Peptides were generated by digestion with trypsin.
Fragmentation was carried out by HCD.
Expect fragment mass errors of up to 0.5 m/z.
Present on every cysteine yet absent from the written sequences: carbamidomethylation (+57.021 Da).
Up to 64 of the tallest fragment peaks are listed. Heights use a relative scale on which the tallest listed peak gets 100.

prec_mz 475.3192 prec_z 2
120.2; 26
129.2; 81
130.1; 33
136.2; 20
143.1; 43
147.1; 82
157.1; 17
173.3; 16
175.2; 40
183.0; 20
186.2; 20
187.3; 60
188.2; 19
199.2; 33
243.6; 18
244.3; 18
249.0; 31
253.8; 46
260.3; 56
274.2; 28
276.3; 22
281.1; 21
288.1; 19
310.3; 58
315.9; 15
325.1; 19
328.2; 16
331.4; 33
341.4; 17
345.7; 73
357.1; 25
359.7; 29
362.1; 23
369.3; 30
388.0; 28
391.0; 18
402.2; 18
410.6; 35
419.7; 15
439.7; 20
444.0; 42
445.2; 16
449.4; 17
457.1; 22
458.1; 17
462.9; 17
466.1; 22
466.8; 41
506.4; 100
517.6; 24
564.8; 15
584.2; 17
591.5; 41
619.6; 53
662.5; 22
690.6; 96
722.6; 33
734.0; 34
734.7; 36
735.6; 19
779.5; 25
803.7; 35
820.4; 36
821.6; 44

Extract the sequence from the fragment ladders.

The precursor sits at m/z 475.3192 with charge 2+, so the neutral mass is 948.624 Da.

y ions in order from the C-terminus, measured from water plus a proton (19.018):
y1 147.1: +128.1 = K/Q
y2 260.3: +113.2 = L/I
y3 331.4: +71.1 = A
MH+ - last y ion: 618.2 = residues left unassigned

b ladder, read from the N-terminal end, beginning with a proton (1.007):
b(n) 369.3: +368.3 = residues left unassigned
b(n) 506.4: +137.1 = H
b(n) 619.6: +113.2 = L/I
b(n) 690.6: +71.0 = A
b(n) 803.7: +113.1 = L/I
MH+ minus water minus the last b ion: 127.9 = K/Q

These steps get as far as (368.3 Da)HLAL(K/Q), leaving the gaps open. Mass does not tell L from I, so L stands for either.

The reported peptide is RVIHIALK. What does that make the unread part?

RVI accounts for the 368.3 gap (calc. 368.254).
Calculated mass 948.623 Da; observed 948.624 Da.

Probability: 0.99
Fragment matches: 506.4 = b4; 690.6 = b6; 147.1 = y1; 129.2 = a1 or y1-H2O; 260.3 = y2; 619.6 = b5; 466.8 = parent-H2O(2+); 803.7 = b7; 331.4 = y3; 369.3 = b3; 341.4 = a3